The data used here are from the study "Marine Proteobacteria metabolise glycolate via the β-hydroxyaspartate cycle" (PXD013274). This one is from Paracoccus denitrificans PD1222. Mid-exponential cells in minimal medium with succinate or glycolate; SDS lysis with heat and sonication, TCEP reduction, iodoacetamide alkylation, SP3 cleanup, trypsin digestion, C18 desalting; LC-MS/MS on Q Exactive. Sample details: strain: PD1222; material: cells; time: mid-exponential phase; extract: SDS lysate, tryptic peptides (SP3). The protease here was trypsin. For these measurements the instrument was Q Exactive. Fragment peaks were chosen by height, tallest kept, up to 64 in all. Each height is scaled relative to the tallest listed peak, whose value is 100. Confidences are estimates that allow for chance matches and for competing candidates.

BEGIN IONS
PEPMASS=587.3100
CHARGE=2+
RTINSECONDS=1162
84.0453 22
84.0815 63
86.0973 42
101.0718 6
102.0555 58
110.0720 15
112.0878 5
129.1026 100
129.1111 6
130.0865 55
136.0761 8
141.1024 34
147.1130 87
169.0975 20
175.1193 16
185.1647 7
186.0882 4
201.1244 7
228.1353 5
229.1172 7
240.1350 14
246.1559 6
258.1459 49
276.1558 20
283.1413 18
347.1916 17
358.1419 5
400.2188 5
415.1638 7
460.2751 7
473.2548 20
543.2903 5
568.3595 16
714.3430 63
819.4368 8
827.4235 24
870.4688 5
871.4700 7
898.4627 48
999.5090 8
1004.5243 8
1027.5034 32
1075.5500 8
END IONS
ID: VEVRDDIAEK 99%
Calculated mass: 1172.6037 Da | From protein: D-alanine--D-alanine ligase (ddl, A1B4Q0) | Precursor neutral mass: 1172.605 Da | Residues whose order the peaks leave open: V1-E2, V3-D6
Ion assignments: y1-H2O = 129.1026 | y1 = 147.1130 | immonium K-NH3 = 84.0815 | b6 = 714.3430 | immonium E = 102.0555 | y1-NH3 = 130.0865 | y2-H2O = 258.1459 | b8 = 898.4627 | immonium L/I = 86.0973 | b9 = 1027.5034 | b7 = 827.4235 | immonium E-H2O = 84.0453 | y8^2 = 473.2548 | y2 = 276.1558 | y3 = 347.1916 | a9 = 999.5090 | a2 = 201.1244 | b2 = 229.1172 | y4 = 460.2751 | a8 = 870.4688 | immonium R-NH3 = 112.0878